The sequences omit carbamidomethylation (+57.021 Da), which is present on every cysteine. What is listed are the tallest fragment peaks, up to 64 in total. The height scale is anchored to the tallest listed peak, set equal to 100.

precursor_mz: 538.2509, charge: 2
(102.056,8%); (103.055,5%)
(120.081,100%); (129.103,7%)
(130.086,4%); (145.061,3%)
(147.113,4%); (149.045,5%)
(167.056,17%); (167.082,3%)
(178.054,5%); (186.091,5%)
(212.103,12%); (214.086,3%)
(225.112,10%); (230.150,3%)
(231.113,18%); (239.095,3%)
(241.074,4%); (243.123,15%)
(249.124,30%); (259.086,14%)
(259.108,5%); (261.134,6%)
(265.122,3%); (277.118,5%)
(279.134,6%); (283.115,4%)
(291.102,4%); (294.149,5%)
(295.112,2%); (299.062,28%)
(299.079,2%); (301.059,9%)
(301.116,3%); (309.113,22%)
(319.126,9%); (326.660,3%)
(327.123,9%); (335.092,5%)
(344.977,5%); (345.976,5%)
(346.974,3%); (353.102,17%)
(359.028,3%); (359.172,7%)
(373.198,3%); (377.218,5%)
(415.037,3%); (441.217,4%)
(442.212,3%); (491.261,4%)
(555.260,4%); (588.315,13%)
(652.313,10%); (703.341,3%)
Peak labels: 147.113 y1; 294.149 y2; 441.217 y3; 555.260 y4; 652.313 y5; 326.660 y5²⁺; 277.118 b2; 129.103 y1-H2O; 130.086 y1-NH3; 230.150 y2-CH4SO; 377.218 y3-CH4SO; 491.261 y4-CH4SO; 588.315 y5-CH4SO; 259.108 b2-H2O; 102.056 a1; 249.124 a2; 359.172 internal-FPN; 120.081 imm. F
Putative peptide: EFFPNFM(ox)K, 0.90
Formula: C52H70N10O13S
Monoisotopic mass: 1074.4845 Da
Explained intensity: 44%
Cleavages seen: 6 of 7
Observed mass: 1074.487 Da
Order taken from the database: E1-F2

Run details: The analysed material came from Rattus norvegicus. Conditions of this sample: method: nanoLC-MS/MS, data-dependent acquisition, label-free. The proteins underwent trypsin digestion.